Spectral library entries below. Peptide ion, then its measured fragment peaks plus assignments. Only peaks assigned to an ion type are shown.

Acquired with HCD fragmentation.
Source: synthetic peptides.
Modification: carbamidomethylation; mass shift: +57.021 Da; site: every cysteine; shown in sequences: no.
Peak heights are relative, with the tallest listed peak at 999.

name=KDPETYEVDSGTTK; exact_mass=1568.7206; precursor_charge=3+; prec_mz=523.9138
mass/charge    Relative       ion
============================================
102.055        282            immonium E
129.102        945            y1-H2O+
130.086        384            y1-NH3+
136.076        999            immonium Y
147.113        493            y1+
226.118        190            b2-H2O+
227.103        172            b2-NH3+
244.130        115            b2+
345.175        125            y7-H2O++
406.227        107            y4+
493.261        202            y5+
553.265        133            b5-H2O+
571.273        150            b5+
608.288        410            y6+
707.353        215            y7+
818.403        112            y8-H2O+
863.367        156            b7+
Chance of being right: 99%

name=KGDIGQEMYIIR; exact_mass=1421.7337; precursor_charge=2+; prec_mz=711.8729
mass/charge    Relative       ion
============================================
175.119        342            y1+
271.176        66             y2-NH3+
283.139        71             b3-H2O+
288.202        77             y2+
301.150        287            b3+
386.240        119            a4+
401.286        103            y3+
414.234        221            b4+
471.255        65             b5+
564.350        103            y4+
619.318        79             y10++
695.395        113            y5+
703.360        999            parent-NH3++
728.357        123            b7+
824.436        100            y6+
952.492        141            y7+
1009.509       626            y8+
1122.597       227            y9+
1135.542       92             b10+
1248.625       210            b11+
1294.649       508            y11+
Chance of being right: 99%

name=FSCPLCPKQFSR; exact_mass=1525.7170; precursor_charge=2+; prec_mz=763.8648
mass/charge    Relative       ion
============================================
133.042        197            immonium C(cam)
175.118        98             y1+
371.176        120            internal CPL
377.127        326            b3-H2O+
492.195        74             b4+
518.275        62             y8++
537.280        92             y4+
566.799        999            y9++
637.807        75             y10-H2O++
646.815        887            y10++
690.328        269            y11++
747.294        75             b6-H2O+
754.850        435            parent-H2O++
755.357        469            parent-NH3++
922.452        254            y7+
1132.591       827            y9+
1292.616       93             y10+
Chance of being right: 99%

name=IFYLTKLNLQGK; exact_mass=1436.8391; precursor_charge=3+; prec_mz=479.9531
mass/charge    Relative       ion
============================================
120.081        98             immonium F
129.102        23             y1-H2O+
136.076        35             immonium Y
204.134        40             y2+
230.150        19             internal TK
233.165        360            a2+
249.160        60             internal YL-CO
261.159        155            b2+
277.154        38             internal YL
283.144        29             internal FY-CO
311.139        29             internal FY
332.193        12             y3+
378.202        12             internal YLT
400.753        22             y7++
424.223        21             b3+
442.261        11             y11+++
445.277        11             y4+
451.276        117            y8++
507.819        169            y9++
559.320        31             y5+
580.346        46             y10-H2O++
589.350        999            y10++
653.879        12             y11-H2O++
654.376        14             y11-NH3++
662.884        375            y11++
672.404        53             y6+
800.499        27             y7+
901.546        64             y8+
1014.633       14             y9+
Chance of being right: 99%